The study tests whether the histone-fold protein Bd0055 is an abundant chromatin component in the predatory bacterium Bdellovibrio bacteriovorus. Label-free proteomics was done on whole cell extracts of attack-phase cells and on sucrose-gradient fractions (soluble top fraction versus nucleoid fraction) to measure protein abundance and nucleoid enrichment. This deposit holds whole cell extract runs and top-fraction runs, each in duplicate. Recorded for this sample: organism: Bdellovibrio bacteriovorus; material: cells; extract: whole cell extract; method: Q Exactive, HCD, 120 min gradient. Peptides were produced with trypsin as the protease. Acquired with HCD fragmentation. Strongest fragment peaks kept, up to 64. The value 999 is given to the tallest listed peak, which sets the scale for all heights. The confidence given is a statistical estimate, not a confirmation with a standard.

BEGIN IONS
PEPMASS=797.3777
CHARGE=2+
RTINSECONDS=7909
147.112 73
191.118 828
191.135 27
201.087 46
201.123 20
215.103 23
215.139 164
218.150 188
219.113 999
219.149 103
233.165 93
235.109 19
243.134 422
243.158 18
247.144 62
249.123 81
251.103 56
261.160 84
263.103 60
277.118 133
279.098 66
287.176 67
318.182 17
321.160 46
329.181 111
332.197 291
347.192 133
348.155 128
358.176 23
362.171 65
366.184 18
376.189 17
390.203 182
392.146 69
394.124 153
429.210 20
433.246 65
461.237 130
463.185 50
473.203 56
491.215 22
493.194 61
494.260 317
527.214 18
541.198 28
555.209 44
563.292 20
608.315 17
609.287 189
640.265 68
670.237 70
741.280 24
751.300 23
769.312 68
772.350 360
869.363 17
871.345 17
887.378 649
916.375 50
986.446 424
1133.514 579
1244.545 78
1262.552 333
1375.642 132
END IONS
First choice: AFLEFVDYDFEAK, 0.99
Modifications: none
Molecular formula: C77H104N14O23
Mass error: +0.6 ppm
Explained intensity: 92%
Precursor neutral mass: 1592.741 Da
Specificity: one end was not made by the enzyme
Residues the ladder does not order: A1-F2
Peak assignments:
ion	m/z
y(1)	147.112
a(2)	191.118
internal EA	201.087
y(2)-NH3	201.123
internal VD	215.103
internal LE-CO	215.139
y(2)	218.150
b(2)	219.113
internal FV-CO	219.149
internal FL-CO	233.165
internal DF-CO	235.109
internal LE	243.134
internal FV	247.144
internal EF-CO	249.123
internal DY-CO	251.103
internal FL	261.160
internal DF	263.103
internal EF	277.118
internal DY	279.098
y(3)-H2O	329.181
b(3)	332.197
y(3)	347.192
internal FEA	348.155
internal EFV-H2O	358.176
internal FVD	362.171
internal EFV	376.189
internal FLE	390.203
internal DFE	392.146
internal DYD	394.124
a(4)	433.246
b(4)	461.237
internal DFEA	463.185
internal EFVD	491.215
internal VDYD	493.194
y(4)	494.260
internal YDFE	555.209
y(5)	609.287
y(6)	772.350
y(7)-H2O	869.363
y(7)	887.378
y(8)	986.446
y(9)	1133.514
y(10)-H2O	1244.545
y(10)	1262.552
y(11)	1375.642